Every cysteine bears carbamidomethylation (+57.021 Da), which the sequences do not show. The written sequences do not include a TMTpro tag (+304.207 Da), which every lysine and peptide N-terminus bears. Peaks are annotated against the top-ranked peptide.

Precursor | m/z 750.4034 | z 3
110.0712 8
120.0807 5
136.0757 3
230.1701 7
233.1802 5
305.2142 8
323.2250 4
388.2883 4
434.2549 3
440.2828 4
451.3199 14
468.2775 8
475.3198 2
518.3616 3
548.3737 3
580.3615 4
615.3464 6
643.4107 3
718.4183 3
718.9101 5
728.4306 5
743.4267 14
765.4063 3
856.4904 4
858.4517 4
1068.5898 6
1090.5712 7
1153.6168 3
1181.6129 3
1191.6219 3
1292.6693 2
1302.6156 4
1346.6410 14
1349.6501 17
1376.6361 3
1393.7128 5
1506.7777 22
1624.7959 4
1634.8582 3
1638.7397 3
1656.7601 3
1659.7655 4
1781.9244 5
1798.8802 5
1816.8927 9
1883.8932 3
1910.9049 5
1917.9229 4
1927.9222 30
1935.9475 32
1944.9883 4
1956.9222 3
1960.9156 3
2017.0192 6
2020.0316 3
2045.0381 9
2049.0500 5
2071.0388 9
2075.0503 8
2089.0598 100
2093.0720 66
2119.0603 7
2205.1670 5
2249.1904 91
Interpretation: no reliable match
Neutral mass: 2248.188 Da

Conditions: Sample source (organism): Rattus norvegicus. Sample conditions: material: hippocampus; time: aged (70 weeks old at start); tmt mix: ethanol gavage and water gavage rats; fraction: 10. Proteolysis: trypsin. These spectra were measured on Q Exactive HF.